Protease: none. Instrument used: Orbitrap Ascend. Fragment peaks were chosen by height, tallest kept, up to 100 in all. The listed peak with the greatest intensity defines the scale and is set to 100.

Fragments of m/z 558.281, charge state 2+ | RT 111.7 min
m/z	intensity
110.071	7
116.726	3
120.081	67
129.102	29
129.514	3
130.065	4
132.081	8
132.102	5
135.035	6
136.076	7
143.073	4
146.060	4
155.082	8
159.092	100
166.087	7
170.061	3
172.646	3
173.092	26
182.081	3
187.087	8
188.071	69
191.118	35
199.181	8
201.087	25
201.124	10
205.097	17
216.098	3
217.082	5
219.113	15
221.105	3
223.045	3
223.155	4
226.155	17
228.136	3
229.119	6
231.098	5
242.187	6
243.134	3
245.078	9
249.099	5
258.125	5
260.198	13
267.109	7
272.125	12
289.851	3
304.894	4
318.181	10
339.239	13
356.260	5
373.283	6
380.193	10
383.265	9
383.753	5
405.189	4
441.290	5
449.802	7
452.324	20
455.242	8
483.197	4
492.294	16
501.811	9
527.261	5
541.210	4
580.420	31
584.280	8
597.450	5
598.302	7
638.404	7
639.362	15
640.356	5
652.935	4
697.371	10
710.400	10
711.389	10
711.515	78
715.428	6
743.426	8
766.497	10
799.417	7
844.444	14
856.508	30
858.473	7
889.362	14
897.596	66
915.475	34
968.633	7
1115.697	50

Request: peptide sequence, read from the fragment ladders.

Taking the precursor at m/z 558.281 with its charge of 2+, we get a neutral mass of 1114.547 Da.

The y-ion series, read from the C-terminus, with a start of 19.018 (water plus a proton):
y1 205.097: +186.079 = W
y2 318.181: +113.084 = L/I
y3 455.242: +137.061 = H
y4 584.280: +129.038 = E
y5 697.371: +113.091 = L/I
y6 844.444: +147.073 = F
y7 915.475: +71.031 = A
Subtract the last y ion from the whole peptide (MH+): 200.08 = maybe A + E, or C + P; order not shown

Stepping through the b ions from the N-terminus, beginning from a proton (1.007):
b2 201.087: +200.080 = maybe A + E, or C + P; order not shown
b3 272.125: +71.038 = A

Partial sequence: [200.080 Da]AFLEHLW. I and L are not distinguished.

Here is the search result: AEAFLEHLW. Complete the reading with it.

The gap of 200.080 is AE, calculated 200.080.
Peptide mass: 1114.545 Da (calculated).

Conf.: 99%
Marked peaks:
H immonium 110.071
F immonium 120.081
W immonium 159.092
a2 173.092
y1-H2O 187.087
b2 201.087
y1 205.097
b3 272.125
y2 318.181
internal LEH 380.193
y3 455.242
internal FLEH 527.261
y4 584.280
y5 697.371
y6 844.444
y7 915.475
Probable second peptide in the scan: FAWPKILKI (2+, m/z 558.35): y1 132.102, b2 219.113, y2 260.198, y3 373.283, y6 711.515, b6 743.426, b7 856.508, y7 897.596, y8 968.633